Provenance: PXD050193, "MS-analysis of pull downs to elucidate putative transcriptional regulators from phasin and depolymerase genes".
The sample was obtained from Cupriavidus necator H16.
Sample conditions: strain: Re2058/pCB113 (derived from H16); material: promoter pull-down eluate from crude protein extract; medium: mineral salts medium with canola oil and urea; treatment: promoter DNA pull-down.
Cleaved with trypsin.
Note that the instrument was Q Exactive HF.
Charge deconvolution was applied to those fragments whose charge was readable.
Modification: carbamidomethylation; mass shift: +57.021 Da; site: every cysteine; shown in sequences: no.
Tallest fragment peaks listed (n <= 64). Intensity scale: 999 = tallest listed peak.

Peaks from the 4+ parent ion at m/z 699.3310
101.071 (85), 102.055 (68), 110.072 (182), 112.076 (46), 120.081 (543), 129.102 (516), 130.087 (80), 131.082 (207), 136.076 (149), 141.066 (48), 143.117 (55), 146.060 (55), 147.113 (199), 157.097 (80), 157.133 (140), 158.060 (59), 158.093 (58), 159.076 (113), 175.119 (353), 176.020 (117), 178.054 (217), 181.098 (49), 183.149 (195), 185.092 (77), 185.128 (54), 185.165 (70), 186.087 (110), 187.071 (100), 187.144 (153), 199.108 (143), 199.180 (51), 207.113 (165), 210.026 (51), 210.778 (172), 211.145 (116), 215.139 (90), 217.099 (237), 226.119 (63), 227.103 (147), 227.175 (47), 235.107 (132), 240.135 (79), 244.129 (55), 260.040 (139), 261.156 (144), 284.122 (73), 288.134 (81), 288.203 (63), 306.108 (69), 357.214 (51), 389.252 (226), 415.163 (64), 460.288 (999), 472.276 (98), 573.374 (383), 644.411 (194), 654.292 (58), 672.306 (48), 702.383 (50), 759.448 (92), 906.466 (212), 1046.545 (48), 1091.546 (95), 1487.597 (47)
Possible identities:
#1 LPEGMKEPSPPM(+15.99)GHEDTDADAIATIR [uncertain, 50%]
#2 LPEGM(+15.99)KEPSPPMGHEDTDADAIATIR [uncertain, 40%]
Protein match: Ribosomal silencing factor RsfS (rsfS, Q0KD63)
Residues: 152-177
Taxon: Cupriavidus necator
Observed mass: 2793.295 Da
Peak identities for the leading candidate:
102.055 immonium E
110.072 immonium H
158.093 y(1)-NH3
175.119 y(1)
183.149 a(2)
211.145 b(2)
284.122 internal-PEG
288.203 y(2)
357.214 internal-AIAT
389.252 y(3)
415.163 internal-PEGM
460.288 y(4)
573.374 y(5)
644.411 y(6)
672.306 internal-PEGMKE
759.448 y(7)
1046.545 y(10)